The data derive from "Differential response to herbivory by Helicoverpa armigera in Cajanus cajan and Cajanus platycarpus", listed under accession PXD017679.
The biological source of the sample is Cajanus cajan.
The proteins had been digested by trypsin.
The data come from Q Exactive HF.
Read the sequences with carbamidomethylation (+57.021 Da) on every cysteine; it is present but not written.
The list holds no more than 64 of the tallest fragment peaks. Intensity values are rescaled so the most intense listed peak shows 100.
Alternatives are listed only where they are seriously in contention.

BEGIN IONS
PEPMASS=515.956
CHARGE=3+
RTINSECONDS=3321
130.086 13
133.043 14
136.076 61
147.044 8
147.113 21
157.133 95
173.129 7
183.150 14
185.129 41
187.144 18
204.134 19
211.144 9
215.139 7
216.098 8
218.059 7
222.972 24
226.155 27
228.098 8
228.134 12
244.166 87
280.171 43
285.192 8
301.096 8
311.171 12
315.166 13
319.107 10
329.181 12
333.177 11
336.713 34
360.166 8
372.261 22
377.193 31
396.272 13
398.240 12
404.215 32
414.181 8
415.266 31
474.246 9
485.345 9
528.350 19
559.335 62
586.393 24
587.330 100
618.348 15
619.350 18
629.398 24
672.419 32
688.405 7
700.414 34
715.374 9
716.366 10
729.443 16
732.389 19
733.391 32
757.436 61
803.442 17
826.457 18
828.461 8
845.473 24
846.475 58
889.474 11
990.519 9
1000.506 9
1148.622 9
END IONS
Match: YGRPLLGCTIK(carb)PK
Conf.: high, 90%
Alternative assignments: none in contention
Chemical formula: C69H116N20O18S
Calculated monoisotopic mass: 1544.8497 Da
Matched intensity: 47%
Bonds covered: 10 of 12
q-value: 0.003
Neutral mass: 1544.846 Da
Identified fragments: y1-NH3 (130.086) | imm C(cam) (133.043) | imm Y (136.076) | y1 (147.113) | y2-H2O (226.155) | y2 (244.166) | internal GCT-H2O (301.096) | internal GCT (319.107) | b3-NH3 (360.166) | b3 (377.193) | y3-NH3 (398.240) | y3 (415.266) | b4 (474.246) | y4 (528.350) | a5 (559.335) | b5 (587.330) | y5 (629.398) | a6 (672.419) | b6 (700.414) | a7 (729.443) | b7 (757.436) | b9-H2O (1000.506)